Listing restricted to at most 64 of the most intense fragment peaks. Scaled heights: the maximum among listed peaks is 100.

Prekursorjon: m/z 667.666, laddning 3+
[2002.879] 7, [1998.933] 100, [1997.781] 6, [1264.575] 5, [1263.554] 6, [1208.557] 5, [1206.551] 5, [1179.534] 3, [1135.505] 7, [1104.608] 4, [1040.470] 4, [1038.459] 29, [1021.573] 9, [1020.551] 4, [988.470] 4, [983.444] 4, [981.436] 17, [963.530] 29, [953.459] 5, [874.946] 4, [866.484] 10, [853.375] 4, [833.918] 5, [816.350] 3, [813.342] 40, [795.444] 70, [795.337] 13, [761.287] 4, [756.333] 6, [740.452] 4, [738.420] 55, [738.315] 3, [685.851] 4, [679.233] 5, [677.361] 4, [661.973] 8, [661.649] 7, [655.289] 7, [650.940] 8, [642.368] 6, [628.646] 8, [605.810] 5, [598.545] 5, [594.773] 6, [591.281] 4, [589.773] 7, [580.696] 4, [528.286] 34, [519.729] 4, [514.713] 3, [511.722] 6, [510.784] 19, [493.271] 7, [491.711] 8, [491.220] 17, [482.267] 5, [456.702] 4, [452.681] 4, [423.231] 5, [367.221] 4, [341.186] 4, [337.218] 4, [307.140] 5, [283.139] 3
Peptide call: unknown
Neutral mass: 1999.976 Da

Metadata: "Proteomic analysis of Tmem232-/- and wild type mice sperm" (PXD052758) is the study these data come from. Species sampled: Mus musculus. Sperm lysed in 8 M urea with protease inhibitors, sonicated, BCA-quantified, trypsin-digested, TMT-labelled; UPLC coupled to timsTOF Pro; MaxQuant search against UniProt mouse. Conditions of this sample: material: sperm from caudal epididymis; time: 8 weeks old; multiplexed genotypes: Tmem232 knockout and wild type. Digested with trypsin. Instrument for these spectra: timsTOF Pro. Fragment peaks have been charge-reduced to 1+ wherever their charge could be determined.